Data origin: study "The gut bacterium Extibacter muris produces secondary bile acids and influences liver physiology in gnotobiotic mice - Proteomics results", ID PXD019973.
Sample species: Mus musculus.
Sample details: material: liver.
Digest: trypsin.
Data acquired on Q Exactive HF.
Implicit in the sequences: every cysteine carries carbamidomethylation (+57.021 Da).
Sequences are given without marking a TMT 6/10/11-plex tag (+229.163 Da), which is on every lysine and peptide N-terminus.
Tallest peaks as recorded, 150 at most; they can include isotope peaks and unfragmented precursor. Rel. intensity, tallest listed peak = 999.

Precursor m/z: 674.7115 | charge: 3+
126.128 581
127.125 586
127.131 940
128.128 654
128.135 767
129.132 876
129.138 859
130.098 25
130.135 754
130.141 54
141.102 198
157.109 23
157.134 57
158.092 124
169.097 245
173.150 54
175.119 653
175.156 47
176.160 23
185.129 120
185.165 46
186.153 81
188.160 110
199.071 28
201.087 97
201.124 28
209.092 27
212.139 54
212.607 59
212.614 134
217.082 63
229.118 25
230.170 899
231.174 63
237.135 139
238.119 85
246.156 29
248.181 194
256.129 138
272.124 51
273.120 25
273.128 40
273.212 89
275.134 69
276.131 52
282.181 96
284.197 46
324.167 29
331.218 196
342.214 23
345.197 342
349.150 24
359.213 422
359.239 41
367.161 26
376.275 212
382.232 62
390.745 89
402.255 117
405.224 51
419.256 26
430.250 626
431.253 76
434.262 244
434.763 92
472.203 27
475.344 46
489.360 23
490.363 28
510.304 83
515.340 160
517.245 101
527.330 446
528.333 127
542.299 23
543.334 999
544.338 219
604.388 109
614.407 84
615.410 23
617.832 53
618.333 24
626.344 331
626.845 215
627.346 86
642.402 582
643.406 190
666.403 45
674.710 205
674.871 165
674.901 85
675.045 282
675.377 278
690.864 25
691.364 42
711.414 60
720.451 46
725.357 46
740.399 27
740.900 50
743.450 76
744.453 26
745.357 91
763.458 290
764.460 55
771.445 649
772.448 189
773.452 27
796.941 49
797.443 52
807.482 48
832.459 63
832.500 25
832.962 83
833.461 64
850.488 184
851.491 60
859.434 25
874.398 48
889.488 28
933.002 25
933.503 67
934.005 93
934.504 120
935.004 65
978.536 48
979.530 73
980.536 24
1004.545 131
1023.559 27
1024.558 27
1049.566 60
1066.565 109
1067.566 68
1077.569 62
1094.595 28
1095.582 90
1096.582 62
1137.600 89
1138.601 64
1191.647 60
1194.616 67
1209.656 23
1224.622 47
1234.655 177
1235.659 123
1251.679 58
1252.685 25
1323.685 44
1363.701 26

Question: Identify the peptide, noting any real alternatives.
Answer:
#1 EALVEPASESPRPALAR | 99%

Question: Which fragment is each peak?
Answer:
ion	m/z
reporter ion	126.128
reporter ion	127.125
reporter ion	127.131
reporter ion	128.128
reporter ion	128.135
reporter ion	129.132
reporter ion	129.138
reporter ion	130.135
reporter ion	130.141
int PA-28	141.102
y1-18	157.109
int AL-28	157.134
y1-17	158.092
int PA	169.097
y1	175.119
int AL	185.129
int SE-18	199.071
int VE-28	201.124
int SE	217.082
int VE	229.118
intact tag	230.170
intact tag iso1	231.174
int PAS-18	238.119
y2	246.156
int PAS	256.129
int PAL	282.181
int ALV	284.197
a1	331.218
b1	359.213
y3	359.239
y7-17^2	382.232
y7^2	390.745
a2	402.255
b2	430.250
b2 iso1	431.253
y8^2	434.262
y8^2 iso1	434.763
int PASES	472.203
y5-17	510.304
a3	515.340
y5	527.330
y5 iso1	528.333
y10^2	542.299
b3	543.334
b3 iso1	544.338
a4	614.407
a4 iso1	615.410
y12-17^2	617.832
y12-17^2 iso1	618.333
y12^2	626.344
y12^2 iso1	626.845
y12^2 iso2	627.346
b4	642.402
b4 iso1	643.406
y6-17	666.403
prec^3	674.710
prec^3 iso1	675.045
prec^3 iso2	675.377
y13^2	690.864
y13^2 iso1	691.364
y14^2	740.399
a5	743.450
a5 iso1	744.453
y7-17	763.458
y7-17 iso1	764.460
b5	771.445
b5 iso1	772.448
b5 iso2	773.452
b6-18	850.488
b6-18 iso1	851.491
y9-17	979.530
y9-17 iso1	980.536
y10-17	1066.565
y10-17 iso1	1067.566
b9-18	1137.600
b9-18 iso1	1138.601
b10-18	1224.622
y12-17	1234.655
y12-17 iso1	1235.659
y12	1251.679
y12 iso1	1252.685
y13-17	1363.701

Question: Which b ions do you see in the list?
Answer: b1, b2, b3, b4 and b5.

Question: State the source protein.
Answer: Na(+)/H(+) exchange regulatory cofactor NHE-RF1 (Nherf1, P70441), residues 266 to 282.

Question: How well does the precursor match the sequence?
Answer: Calculated m/z: 674.7109; error: +0.9 ppm.

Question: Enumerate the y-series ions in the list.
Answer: y1, y2, y3, y5, y7, y8, y10, y12, y13 and y14.